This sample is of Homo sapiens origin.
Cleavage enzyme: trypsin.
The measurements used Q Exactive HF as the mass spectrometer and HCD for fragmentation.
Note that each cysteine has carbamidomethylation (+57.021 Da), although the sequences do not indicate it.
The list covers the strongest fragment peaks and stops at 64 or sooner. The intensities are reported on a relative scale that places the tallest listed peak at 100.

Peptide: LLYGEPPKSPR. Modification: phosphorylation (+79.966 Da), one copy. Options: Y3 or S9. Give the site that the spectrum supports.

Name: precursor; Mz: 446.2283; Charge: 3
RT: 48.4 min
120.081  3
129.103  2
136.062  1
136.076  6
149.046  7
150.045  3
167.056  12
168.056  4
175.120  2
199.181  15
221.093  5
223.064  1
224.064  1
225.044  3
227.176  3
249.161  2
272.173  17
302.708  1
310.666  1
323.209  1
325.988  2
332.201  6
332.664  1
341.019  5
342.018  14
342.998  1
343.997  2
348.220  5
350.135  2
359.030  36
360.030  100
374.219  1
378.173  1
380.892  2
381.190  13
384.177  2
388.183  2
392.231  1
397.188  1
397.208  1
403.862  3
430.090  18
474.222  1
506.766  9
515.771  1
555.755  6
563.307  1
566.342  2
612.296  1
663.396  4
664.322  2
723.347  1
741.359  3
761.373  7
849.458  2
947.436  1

S9 carries the modification: LLYGEPPKS(+79.97)PR. y6^2 at 381.190, y5 at 664.322 and y6 at 761.373: consistent with S9, not with Y3.

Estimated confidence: 99%
Fragment matches: y2 (272.173) | a2 (199.181) | y6^2 (381.190) | y9-H3PO4^2 (506.766) | y6 (761.373) | Y immonium (136.076) | y6-H3PO4^2 (332.201) | y9^2 (555.755) | y6-H3PO4 (663.396) | b2 (227.176) | y5 (664.322) | y5-H3PO4 (566.342) | y1 (175.120) | internal YGE (350.135) | y8-H3PO4 (849.458) | internal PPK (323.209) | y10-H3PO4^2 (563.307) | y5^2 (332.664) | y8^2 (474.222) | y8 (947.436) | y10^2 (612.296)